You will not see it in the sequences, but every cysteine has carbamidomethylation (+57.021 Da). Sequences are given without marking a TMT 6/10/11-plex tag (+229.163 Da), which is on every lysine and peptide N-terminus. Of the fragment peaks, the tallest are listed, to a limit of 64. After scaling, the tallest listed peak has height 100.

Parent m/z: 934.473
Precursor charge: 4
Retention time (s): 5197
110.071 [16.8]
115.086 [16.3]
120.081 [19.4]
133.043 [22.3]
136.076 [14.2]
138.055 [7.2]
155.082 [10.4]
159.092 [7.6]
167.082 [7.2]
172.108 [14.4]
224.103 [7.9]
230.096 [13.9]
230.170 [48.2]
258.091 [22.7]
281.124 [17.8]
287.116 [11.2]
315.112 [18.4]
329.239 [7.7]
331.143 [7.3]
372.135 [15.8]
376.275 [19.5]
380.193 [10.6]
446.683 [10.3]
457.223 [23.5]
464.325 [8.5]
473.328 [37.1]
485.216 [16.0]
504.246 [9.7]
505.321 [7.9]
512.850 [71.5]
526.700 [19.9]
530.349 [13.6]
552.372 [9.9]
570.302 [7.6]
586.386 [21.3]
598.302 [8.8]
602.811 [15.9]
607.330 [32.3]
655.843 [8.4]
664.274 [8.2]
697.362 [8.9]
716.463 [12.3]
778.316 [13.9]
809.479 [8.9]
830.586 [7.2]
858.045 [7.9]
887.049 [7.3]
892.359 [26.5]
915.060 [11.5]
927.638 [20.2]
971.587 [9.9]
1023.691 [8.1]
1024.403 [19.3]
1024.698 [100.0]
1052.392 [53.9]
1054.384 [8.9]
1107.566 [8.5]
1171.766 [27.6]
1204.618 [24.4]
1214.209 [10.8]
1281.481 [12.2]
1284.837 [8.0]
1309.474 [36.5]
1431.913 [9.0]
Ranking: {"CNCNNCPCPGCGLLGGPSVFIFPPKPK": "near certain, 99%"}
Modified residues: only the fixed ones | Chemical formula: C155[13C]12H263N40[15N]3O43S5 | Calculated mass: 3733.8632 Da | Matched intensity: 68% | Backbone bonds with an ion: 16 of 26 | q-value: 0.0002 | Observed mass: 3733.863 Da
Explained peaks: immonium F at 120.08 | immonium C(cam) at 133.04 | int PG at 155.08 | int CP-28 at 230.10 | cleaved tag at 230.17 | int CP at 258.09 | int CPG at 315.11 | int CGL at 331.14 | int NCP at 372.14 | y1 at 376.28 | y4(2+) at 464.33 | y2 at 473.33 | int PGCGL at 485.22 | b2 at 504.25 | y5(2+) at 512.85 | int PPK at 552.37 | y6(2+) at 586.39 | int PGCGLL at 598.30 | b3 at 664.27 | y8(2+) at 716.46 | b4 at 778.32 | y19(3+) at 809.48 | y3 at 830.59 | y11(2+) at 858.05 | b5 at 892.36 | y13(2+) at 915.06 | y4 at 927.64 | a6 at 1024.40 | y5 at 1024.70 | b6 at 1052.39 | y6 at 1171.77 | a8 at 1281.48 | y7 at 1284.84 | b8 at 1309.47 | y8 at 1431.91

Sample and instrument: The sample is from Canis lupus. The sample: material: serum. Digestion of the proteins employed trypsin. These spectra were measured on Q Exactive.